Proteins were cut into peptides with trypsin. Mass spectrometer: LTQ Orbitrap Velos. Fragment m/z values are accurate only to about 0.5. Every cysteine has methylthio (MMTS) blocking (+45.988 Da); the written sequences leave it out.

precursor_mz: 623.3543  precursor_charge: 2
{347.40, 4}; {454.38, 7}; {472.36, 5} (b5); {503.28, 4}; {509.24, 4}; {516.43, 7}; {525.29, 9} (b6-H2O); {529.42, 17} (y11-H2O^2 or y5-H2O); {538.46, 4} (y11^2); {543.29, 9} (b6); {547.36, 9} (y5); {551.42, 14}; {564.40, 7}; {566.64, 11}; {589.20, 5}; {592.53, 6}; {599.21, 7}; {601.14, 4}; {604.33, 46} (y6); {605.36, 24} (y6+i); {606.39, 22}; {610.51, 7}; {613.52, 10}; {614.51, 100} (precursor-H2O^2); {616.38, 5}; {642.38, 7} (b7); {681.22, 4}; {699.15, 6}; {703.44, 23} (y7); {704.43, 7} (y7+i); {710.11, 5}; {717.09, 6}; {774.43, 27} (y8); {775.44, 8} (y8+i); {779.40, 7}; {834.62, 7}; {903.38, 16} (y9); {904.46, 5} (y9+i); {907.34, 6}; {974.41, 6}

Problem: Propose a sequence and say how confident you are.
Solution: LGTAEAVGSLTVK
Posterior probability: 0.99

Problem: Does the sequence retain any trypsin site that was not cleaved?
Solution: Missed cleavages: none.

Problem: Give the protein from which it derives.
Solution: Neuroglian (BEMITA_LOCUS10690, A0A9P0F7B6), residues 506 to 518.